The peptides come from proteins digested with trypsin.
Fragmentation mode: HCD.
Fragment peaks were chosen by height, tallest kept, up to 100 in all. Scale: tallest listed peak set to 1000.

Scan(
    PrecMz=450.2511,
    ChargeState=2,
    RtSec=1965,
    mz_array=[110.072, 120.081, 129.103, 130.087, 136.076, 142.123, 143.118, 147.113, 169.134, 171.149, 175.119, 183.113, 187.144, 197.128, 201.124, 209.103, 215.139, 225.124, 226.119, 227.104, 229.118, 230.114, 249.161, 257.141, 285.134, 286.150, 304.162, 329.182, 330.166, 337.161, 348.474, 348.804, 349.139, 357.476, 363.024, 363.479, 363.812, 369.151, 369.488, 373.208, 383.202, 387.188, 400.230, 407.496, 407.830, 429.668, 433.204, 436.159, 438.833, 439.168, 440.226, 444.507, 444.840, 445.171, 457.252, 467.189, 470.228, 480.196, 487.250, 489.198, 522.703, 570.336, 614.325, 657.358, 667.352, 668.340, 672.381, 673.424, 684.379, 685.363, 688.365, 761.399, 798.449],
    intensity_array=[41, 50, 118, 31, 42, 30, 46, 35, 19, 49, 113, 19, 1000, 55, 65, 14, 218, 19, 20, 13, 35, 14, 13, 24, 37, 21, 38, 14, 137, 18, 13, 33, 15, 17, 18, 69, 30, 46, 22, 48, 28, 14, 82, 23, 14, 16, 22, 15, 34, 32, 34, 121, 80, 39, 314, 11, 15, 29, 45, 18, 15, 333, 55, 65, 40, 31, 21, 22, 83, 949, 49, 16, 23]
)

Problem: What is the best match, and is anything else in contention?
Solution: TIN(deam)LGPQR, 0.99

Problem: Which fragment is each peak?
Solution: 175.119 -> y1 | 187.144 -> a2 | 197.128 -> b2-H2O | 201.124 -> internal-IN(deam)-CO | 215.139 -> b2 | 226.119 -> internal-PQ | 229.118 -> internal-IN(deam) | 286.150 -> y2-NH3 | 330.166 -> b3 | 383.202 -> y3-NH3 | 400.230 -> y3 | 440.226 -> y4-NH3 | 457.252 -> y4 | 570.336 -> y5 | 668.340 -> y6-NH3 | 685.363 -> y6 | 798.449 -> y7

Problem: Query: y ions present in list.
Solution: y1, y3, y4, y5, y6 and y7.